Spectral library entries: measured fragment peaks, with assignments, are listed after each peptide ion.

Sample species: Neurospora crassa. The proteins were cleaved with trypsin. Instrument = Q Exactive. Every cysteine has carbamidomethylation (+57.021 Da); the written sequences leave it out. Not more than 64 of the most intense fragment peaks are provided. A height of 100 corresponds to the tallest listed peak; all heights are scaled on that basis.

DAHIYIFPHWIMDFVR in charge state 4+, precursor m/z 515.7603
103.055 4, 104.053 15 = Imm-M, 110.072 54 = Imm-H, 116.071 2
120.081 100 = Imm-F, 129.103 4, 130.065 4, 136.076 11 = Imm-Y
138.067 3, 142.098 3, 158.093 5 = y1-NH3, 159.092 17 = Imm-W
162.103 4, 166.061 13, 175.119 32 = y1, 184.073 5
187.144 6, 197.092 4, 207.124 11 = int(PH-CO), 215.103 8
215.138 4, 219.149 5, 223.156 4 = int(HI-CO), 235.120 40 = int(PH)
249.159 3, 251.150 4 = int(HI), 257.161 7 = y2-NH3, 263.102 5 = int(DF)
272.176 5, 274.187 21 = y2, 282.181 8, 286.645 5
296.150 5, 306.119 7 = b3-H2O, 310.176 12, 324.130 53 = b3
328.188 7, 382.187 4 = int(FPH), 401.287 7, 404.229 4 = y3-NH3
409.221 5 = a4, 421.197 6 = int(PHW), 421.255 35 = y3, 437.215 34 = b4
506.289 4, 533.778 7, 536.283 33 = y4, 547.777 10 = b9(2+)
552.277 8 = y8(2+), 557.265 4, 572.282 6 = a5, 600.279 31 = b5
600.802 4 = y9(2+), 603.347 24, 667.326 10 = y5, 702.417 27
713.363 17 = b6, 780.411 15 = y6, 781.401 5, 815.502 2
860.432 12 = b7, 957.480 4 = b8, 966.485 26 = y7, 1094.551 3 = b9
Probability correct: 0.99

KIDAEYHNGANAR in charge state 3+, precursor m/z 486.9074
101.071 4, 101.108 4 = a1, 102.055 9 = Imm-E, 110.072 100 = Imm-H
112.087 3 = Imm-R-NH3, 116.072 2, 129.103 97, 130.086 4
136.076 25 = Imm-Y, 141.066 2, 147.113 3, 158.092 8 = y1-NH3
159.077 13 = int(DA-CO), 166.062 3, 175.119 20 = y1, 185.093 2
186.086 3 = int(AN), 187.072 17 = int(DA), 197.165 21, 201.088 10 = int(AE)
213.125 2, 214.191 3 = a2, 229.119 10 = int(ID), 246.157 3 = y2
247.144 2, 252.109 9 = int(HN), 258.145 3, 273.134 8 = int(YH-CO)
284.102 4, 300.156 8 = int(IDA), 301.130 11 = int(YH), 316.114 18 = int(DAE)
343.172 4 = y3-NH3, 360.199 3 = y3, 361.674 7 = y7-NH3(2+), 370.184 25 = y7(2+)
414.213 3 = y4-NH3, 429.197 4 = int(IDAE), 431.236 4 = y4, 443.204 3 = y8-NH3(2+)
451.718 10 = y8(2+), 452.211 3, 479.178 3 = int(DAEY), 494.696 2
507.230 3 = y9-H2O(2+), 543.240 3 = y10-NH3(2+), 551.751 3 = y10(2+), 585.276 19 = y6-NH3
588.237 3, 602.209 3, 602.301 84 = y6, 609.264 10 = y11(2+)
609.769 10 = y11(2+) isotope, 613.266 3, 665.805 4 = y12(2+), 704.321 2
720.357 3 = b6, 721.365 3, 722.327 9 = y7-NH3, 739.360 42 = y7
885.403 6 = y8-NH3, 902.413 15 = y8, 1031.457 3 = y9, 1102.491 3 = y10
Probability correct: 0.99

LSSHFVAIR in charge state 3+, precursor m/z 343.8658
102.056 3, 110.072 88 = Imm-H, 112.087 3 = Imm-R-NH3, 115.087 4
116.071 13, 120.081 30 = Imm-F, 129.103 24, 130.065 9
130.086 8, 136.076 4, 143.118 15 = int(VA-CO), 147.113 12
157.098 5, 157.134 5 = int(AI-CO), 158.092 23 = y1-NH3, 166.061 4
169.134 4, 171.113 17 = int(VA), 173.129 13 = a2, 175.119 93 = y1
183.149 5, 185.129 5 = int(AI), 201.124 13 = b2, 213.087 3
215.139 4, 225.099 13 = int(SH), 235.120 3, 237.162 3
244.171 5, 246.098 4, 252.112 3, 257.139 17 = int(HF-CO)
264.109 4, 269.139 14, 271.176 18 = y2-NH3, 276.109 15
285.135 12 = int(HF), 288.203 50 = y2, 294.119 5 = int(SSH-H2O), 303.215 4
312.130 11 = int(SSH), 318.180 5 = int(FVA), 342.212 5 = y3-NH3, 359.241 18 = y3
371.721 16 = y6(2+), 372.170 4 = int(SHF), 389.251 14, 398.182 4
417.244 16, 458.252 4, 458.310 55 = y4, 460.284 5
473.326 6, 474.328 6, 516.311 23, 556.320 3
570.357 3, 572.286 4 = b5, 572.384 5, 573.335 100
587.353 3, 588.349 10 = y5-NH3, 605.378 78 = y5, 742.438 5 = y6
Probability correct: 0.99